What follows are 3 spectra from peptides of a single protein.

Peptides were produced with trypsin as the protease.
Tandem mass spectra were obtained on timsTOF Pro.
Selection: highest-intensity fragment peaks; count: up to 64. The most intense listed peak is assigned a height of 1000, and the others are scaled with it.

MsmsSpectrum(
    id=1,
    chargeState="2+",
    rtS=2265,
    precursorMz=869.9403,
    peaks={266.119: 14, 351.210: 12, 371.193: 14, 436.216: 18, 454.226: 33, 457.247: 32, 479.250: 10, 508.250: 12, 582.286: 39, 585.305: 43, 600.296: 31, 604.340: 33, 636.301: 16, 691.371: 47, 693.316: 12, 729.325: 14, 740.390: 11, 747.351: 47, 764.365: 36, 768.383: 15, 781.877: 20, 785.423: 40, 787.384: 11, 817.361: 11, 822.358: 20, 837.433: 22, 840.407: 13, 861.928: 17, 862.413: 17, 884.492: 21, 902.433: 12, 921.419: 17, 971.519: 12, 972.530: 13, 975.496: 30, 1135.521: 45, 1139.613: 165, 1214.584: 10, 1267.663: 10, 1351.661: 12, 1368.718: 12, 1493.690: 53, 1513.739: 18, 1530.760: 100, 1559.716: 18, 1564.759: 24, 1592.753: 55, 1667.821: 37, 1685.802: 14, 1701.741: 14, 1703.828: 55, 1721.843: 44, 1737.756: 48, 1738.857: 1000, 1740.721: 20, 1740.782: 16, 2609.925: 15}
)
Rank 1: AHGLEQQHFSPFNVK
Conf.: very strong
Fragment annotation:
* 266.119 = b3
* 479.250 = y8-H2O²⁺
* 508.250 = b5
* 604.340 = y5
* 636.301 = b6
* 691.371 = y6
* 747.351 = b13²⁺
* 764.365 = b7
* 975.496 = y8
* 1135.521 = b10
* 1214.584 = b11-H2O
* 1493.690 = b13
* 1513.739 = y13-NH3
* 1530.760 = y13
* 1564.759 = a14
* 1592.753 = b14
* 1667.821 = y14
* 1738.857 = precursor
Further peaks fit a co-eluting peptide: EQLTQPASVTVQPGQR [z=2] - b3 371.193, y4 457.247, y5 585.305, b5 600.296, b7 768.383, y7 785.423, y8 884.492, y9 971.519, y11 1139.613, y12 1267.663, y13 1368.718

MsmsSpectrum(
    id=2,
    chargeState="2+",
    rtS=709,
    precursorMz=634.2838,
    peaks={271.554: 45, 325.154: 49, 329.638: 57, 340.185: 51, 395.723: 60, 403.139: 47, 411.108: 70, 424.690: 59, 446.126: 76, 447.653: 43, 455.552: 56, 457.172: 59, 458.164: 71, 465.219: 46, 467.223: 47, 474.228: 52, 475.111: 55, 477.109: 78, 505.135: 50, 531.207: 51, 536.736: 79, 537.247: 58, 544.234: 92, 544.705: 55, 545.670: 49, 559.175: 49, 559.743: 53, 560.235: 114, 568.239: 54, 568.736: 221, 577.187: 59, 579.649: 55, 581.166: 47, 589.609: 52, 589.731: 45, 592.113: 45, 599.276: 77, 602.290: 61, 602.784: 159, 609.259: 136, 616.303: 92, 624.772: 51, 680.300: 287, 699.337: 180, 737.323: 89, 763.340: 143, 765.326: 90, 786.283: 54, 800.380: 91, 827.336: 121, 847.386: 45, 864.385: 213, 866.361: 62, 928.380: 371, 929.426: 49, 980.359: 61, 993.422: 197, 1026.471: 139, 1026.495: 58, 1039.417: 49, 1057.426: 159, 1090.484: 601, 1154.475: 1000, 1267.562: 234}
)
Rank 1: IPETM(ox)AEM(ox)GTR
Conf.: very strong
Fragment annotation:
* 340.185 = b3
* 568.736 = y10-H2O²⁺
* 609.259 = y5
* 616.303 = y6-CH4SO
* 680.300 = y6
* 763.340 = y7-CH4SO
* 827.336 = y7
* 864.385 = y8-CH4SO
* 928.380 = y8
* 993.422 = y9-CH4SO
* 1039.417 = y9-H2O
* 1057.426 = y9
* 1090.484 = y10-CH4SO
* 1154.475 = y10
* 1267.562 = precursor

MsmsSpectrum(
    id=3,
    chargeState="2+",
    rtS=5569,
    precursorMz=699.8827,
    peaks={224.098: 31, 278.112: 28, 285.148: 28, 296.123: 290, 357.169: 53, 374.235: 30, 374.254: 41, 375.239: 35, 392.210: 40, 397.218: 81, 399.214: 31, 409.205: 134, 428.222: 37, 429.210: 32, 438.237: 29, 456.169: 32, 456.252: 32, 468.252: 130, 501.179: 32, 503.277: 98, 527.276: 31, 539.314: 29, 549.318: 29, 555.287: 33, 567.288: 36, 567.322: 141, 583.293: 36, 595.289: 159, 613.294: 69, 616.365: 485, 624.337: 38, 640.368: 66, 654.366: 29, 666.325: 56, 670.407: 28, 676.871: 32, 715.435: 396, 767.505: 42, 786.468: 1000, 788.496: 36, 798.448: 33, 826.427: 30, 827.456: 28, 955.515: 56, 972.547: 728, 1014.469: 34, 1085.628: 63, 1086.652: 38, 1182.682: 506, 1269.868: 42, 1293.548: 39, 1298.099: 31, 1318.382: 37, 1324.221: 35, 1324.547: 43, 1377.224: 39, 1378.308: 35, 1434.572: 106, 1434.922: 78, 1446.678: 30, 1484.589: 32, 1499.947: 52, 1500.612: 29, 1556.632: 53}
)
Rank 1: ESPLWAVIENLK
Conf.: very strong
Fragment annotation:
* 296.123 = b3-H2O
* 374.235 = y3
* 397.218 = internal PLW
* 409.205 = b4-H2O
* 503.277 = y4
* 567.322 = internal PLWAV
* 595.289 = b5-H2O
* 613.294 = b5
* 616.365 = y5
* 666.325 = b6-H2O
* 715.435 = y6
* 786.468 = y7
* 955.515 = y8-NH3
* 972.547 = y8
* 1085.628 = y9
* 1182.682 = y10

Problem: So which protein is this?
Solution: Vitellogenin 3, phosvitinless (vtg3, A0A8D0AVN1, Sander lucioperca).

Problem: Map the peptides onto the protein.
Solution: AHGLEQQHFSPFNVK (236-250), ESPLWAVIENLK (762-773), IPETMAEMGTR (1184-1194).

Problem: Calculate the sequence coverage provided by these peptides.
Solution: Covered: 38 of 1308 residues = 3%.